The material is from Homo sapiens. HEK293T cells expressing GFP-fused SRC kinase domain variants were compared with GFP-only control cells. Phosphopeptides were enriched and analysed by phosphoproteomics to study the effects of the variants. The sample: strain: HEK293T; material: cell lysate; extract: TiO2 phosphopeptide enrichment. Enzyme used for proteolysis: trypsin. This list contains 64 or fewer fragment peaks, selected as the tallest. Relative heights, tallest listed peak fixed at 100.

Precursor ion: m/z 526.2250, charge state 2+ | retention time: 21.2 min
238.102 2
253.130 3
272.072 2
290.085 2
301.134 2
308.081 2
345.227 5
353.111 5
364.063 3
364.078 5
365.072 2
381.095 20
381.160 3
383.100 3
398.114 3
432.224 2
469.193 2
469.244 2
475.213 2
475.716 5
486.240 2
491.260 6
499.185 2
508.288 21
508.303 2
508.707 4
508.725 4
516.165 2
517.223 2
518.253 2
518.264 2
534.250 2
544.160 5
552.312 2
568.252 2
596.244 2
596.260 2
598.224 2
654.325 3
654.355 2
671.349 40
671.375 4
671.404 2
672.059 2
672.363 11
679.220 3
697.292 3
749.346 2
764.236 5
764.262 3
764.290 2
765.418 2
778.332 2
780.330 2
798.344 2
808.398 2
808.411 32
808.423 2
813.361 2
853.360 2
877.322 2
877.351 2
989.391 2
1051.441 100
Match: Y[+79.9663]HYYGIR
Match probability: 50%
Other contenders: Y[+79.9663]HYYGLR (50%)
Assignments, assuming the first:
y3	345.227
b2	381.095
y4-NH3	491.260
y4	508.288
a3	516.165
prec-H2O++	517.223
b3	544.160
y5-NH3	654.325
y5	671.349
b5	764.236
y6	808.411
b6	877.322
prec	1051.441